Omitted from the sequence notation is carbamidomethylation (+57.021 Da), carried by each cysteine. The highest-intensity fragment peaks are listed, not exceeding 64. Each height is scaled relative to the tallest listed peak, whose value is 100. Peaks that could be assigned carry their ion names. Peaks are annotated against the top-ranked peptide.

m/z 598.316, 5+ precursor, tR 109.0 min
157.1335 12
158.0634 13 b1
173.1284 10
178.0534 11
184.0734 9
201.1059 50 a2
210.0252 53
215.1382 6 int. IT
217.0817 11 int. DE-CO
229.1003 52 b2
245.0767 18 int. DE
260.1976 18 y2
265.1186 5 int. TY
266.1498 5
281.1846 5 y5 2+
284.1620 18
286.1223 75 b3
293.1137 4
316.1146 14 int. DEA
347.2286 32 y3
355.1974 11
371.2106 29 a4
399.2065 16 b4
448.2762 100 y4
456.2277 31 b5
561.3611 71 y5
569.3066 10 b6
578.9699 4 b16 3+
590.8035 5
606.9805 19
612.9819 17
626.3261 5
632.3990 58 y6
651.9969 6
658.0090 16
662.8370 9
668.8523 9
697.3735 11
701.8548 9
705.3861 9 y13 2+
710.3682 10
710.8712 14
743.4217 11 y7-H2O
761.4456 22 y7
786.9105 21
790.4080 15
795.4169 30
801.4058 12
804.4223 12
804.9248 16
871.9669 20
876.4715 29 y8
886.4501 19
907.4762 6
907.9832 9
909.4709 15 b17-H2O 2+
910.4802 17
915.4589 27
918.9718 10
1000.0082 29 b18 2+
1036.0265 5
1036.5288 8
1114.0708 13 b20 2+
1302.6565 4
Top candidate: [Delta:H(2)C(2)]-MAGLGLYGHYVRPHVGTYLDEAITSIK - 0.90
Modifications: an acetaldehyde adduct on the N-terminus
Cleavages seen: 16 of 26

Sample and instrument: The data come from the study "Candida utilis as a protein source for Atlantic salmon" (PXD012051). Organism(s): Salmo salar. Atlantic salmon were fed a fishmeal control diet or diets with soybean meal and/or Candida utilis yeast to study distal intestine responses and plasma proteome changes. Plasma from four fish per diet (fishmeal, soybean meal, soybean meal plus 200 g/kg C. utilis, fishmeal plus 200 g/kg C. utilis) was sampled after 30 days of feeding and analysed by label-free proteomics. Digested with trypsin. MS/MS acquired on Q Exactive.